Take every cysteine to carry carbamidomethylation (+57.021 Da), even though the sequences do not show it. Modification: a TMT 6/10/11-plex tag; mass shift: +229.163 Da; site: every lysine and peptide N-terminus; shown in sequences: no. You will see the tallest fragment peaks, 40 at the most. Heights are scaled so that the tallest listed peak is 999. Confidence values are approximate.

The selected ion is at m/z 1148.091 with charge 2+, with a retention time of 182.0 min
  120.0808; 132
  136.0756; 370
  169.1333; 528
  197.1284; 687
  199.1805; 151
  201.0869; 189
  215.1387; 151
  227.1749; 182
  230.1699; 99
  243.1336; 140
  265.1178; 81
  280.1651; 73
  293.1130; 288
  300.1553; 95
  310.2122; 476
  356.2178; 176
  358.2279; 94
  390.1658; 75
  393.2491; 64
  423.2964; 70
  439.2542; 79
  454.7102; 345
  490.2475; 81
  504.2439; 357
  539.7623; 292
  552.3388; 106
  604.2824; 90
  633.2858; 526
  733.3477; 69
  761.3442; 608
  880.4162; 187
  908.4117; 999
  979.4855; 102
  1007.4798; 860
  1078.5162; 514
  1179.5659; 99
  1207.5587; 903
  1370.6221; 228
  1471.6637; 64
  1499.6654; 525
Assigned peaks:
358.2279 → b1 +Q
633.2858 → b3 +CD
761.3442 → b4 +Q
908.4117 → b5 +F
1007.4798 → b6 +V
1078.5162 → b7 +A
1207.5587 → b8 +E
1370.6221 → b9 +Y
1499.6654 → b10 +E
227.1749 → y2-H2O
356.2178 → y3-H2O
733.3477 → a4
880.4162 → a5
979.4855 → a6
1179.5659 → a8
1471.6637 → a10
169.1333 → int(PV-CO)
197.1284 → int(PV)
201.0869 → int(AE)
215.1387 → int(IE-CO)
243.1336 → int(IE)
265.1178 → int(EY-CO)
293.1130 → int(EY)
300.1553 → int(VAE)
310.2122 → int(PVL)
390.1658 → int(YEP)
423.2964 → int(PVLI)
439.2542 → int(EPVL)
552.3388 → int(PVLIE)
120.0808 → Imm-F
136.0756 → Imm-Y
230.1699 → intact tag
Candidate: QCDQFVAEYEPVLIEIL (99%)
Mods: only the fixed ones
Chemical formula: C102[13C]4H164N21[15N]O32S
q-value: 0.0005
Taxon: Homo sapiens

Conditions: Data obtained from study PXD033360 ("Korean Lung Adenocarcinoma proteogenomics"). Species of origin: Homo sapiens. Sample conditions: material: lung tissue; clinical group: never-smoker lung adenocarcinoma without EGFR or ALK alteration; extract: tryptic peptides, high-pH reversed-phase fraction, global proteome; fraction: 22. The enzyme used for digestion was trypsin. Instrument used: Q Exactive. Fragmentation used: HCD.